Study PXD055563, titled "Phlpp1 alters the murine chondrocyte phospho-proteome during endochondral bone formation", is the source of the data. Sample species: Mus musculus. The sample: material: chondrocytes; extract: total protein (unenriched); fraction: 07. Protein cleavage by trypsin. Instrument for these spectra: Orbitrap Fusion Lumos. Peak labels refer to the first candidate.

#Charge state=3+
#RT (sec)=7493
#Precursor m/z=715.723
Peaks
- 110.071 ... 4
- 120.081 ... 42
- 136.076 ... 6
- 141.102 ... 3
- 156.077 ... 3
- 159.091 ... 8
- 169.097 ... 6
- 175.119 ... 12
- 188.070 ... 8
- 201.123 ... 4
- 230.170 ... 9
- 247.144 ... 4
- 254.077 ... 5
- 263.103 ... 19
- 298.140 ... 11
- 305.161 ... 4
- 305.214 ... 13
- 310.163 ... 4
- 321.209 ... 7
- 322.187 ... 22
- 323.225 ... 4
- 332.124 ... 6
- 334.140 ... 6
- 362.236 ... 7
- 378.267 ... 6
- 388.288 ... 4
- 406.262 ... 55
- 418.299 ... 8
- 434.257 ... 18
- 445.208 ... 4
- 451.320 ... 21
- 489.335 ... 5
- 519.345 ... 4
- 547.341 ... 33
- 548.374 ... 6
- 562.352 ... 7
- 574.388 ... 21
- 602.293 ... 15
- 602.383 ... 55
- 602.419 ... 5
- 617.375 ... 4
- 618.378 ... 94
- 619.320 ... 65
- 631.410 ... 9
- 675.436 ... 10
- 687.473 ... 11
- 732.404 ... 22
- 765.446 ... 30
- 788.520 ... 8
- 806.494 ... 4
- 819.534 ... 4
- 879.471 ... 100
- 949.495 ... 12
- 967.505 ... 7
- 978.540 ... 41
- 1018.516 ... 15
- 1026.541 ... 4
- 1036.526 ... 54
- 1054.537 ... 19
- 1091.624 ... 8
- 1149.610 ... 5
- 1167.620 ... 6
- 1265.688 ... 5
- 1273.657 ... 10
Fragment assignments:
y1 175.119
y2 322.187
y5 619.320
y5 2+ 310.163
y6 732.404
y7 879.471
y8 978.540
y9 1091.624
y11 1265.688
b1 434.257
b2 547.341
b3 618.378
b4 765.446
b6 967.505
b7 1054.537
b8 1167.620
y2-NH3 305.161
y5-NH3 602.293
b6-H2O 949.495
b7-H2O 1036.526
b8-H2O 1149.610
a1 406.262
a2 519.345
a7 1026.541
int(PA-CO) 141.102
int(PA) 169.097
int(SL) 201.123
int(VF) 247.144
int(FD) 263.103
int(PAE) 298.140
int(AFD) 334.140
int(PAEF) 445.208
imm. F 120.081
whole tag 305.214
Match: [TMTpro]-EIAFDSSLVFIPAEFR - almost certain
Mods: a TMTpro tag on the N-terminus; Calculated monoisotopic mass: 2144.1478 Da; Explained intensity: 73%; Bonds covered: 13 of 15; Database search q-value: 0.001; Protein match: Collagen alpha-3(VI) chain (Col6a3, E9PWQ3); Residues: 593-608; Protein's organism: Mus musculus; Neutral mass: 2144.147 Da; Order not shown by the fragments: P12-E14